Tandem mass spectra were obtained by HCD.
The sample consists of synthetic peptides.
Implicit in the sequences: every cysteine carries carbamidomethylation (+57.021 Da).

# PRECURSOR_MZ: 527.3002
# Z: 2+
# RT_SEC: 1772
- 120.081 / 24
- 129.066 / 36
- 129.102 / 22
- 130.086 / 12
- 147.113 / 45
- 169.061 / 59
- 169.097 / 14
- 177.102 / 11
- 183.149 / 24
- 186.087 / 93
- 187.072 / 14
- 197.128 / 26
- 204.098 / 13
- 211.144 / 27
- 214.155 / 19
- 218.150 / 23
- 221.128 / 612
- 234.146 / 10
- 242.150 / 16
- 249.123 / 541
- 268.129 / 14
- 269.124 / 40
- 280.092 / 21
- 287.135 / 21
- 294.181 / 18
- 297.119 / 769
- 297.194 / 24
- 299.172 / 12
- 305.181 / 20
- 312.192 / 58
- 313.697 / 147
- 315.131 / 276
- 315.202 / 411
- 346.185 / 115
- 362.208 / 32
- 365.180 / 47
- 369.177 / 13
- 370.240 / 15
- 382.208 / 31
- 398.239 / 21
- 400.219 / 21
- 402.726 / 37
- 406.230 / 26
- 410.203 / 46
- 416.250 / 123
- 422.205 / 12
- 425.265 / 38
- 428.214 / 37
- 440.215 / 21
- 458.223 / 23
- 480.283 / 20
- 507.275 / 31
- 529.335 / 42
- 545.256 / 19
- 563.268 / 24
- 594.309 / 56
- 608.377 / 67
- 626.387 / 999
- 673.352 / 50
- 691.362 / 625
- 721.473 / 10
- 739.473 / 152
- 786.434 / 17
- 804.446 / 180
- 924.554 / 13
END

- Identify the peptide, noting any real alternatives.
  1) EGQLPLTPAK (confidence 99%)

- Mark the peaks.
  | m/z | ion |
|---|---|
| 147.11 | y1 |
| 218.15 | y2 |
| 315.20 | y3 |
| 416.25 | y4 |
| 529.34 | y5 |
| 626.39 | y6 |
| 313.70 | y6++ |
| 739.47 | y7 |
| 370.24 | y7++ |
| 924.55 | y9 |
| 187.07 | b2 |
| 315.13 | b3 |
| 428.21 | b4 |
| 129.10 | y1-H2O |
| 130.09 | y1-NH3 |
| 297.19 | y3-H2O |
| 398.24 | y4-H2O |
| 608.38 | y6-H2O |
| 305.18 | y6-NH3++ |
| 425.27 | y8-H2O++ |
| 169.06 | b2-H2O |
| 297.12 | b3-H2O |
| 410.20 | b4-H2O |
| 287.14 | a3 |
| 400.22 | a4 |
| 169.10 | int PA |
| 183.15 | int LP-CO |
| 186.09 | int GQ |
| 211.14 | int LP |
| 214.16 | int QL-CO |
| 242.15 | int QL |
| 294.18 | int PLT-H2O |
| 299.17 | int GQL |
| 312.19 | int PLT |
| 480.28 | int PLTPA |
Probable co-eluting peptide: TFLPSTTASK, charge 2, m/z 526.78; its peaks: y2 234.15, b2 249.12, b3 362.21, y4 406.23, y5 507.28, y6 594.31, y7 691.36, y8 804.45